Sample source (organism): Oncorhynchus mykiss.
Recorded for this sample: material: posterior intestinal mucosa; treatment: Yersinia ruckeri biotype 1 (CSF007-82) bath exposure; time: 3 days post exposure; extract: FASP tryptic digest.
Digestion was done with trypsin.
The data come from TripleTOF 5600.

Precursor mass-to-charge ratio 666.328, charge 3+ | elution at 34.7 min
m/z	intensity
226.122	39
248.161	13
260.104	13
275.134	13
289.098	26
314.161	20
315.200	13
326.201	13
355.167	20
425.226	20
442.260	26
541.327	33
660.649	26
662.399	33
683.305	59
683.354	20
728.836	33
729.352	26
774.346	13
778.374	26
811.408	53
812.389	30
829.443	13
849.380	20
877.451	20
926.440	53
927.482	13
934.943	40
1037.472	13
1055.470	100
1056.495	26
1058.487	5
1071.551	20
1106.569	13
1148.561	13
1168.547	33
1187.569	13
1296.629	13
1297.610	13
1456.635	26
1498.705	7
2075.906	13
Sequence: KDVVVC[+57.0215]QIEDKGNSSYR
Match confidence: 99%
Could also be: none found
Modifications: carbamidomethylation on C6
Molecular formula: C83H137N25O30S
Monoisotopic mass: 1995.9684 Da
Backbone bonds with an ion: 9 of 16
Protein's organism: Oncorhynchus mykiss
Precursor neutral mass: 1995.962 Da
Order not shown by the fragments: D2-V4, G12-R17
Assignments: y6 (683.305); y7 (811.408); y8 (926.440); y9 (1055.470); y10 (1168.547); y11 (1296.629); y12 (1456.635); y12++ (728.836); y13++ (778.374); y16++ (934.943); b4 (442.260); b5 (541.327); b9 (1071.551); y9-H2O (1037.472); b2-H2O (226.122); b6-H2O (683.354); b7-NH3 (812.389); a3 (315.200); prec-NH3+++ (660.649); int. VC[+57.0215] (260.104); int. C[+57.0215]Q (289.098)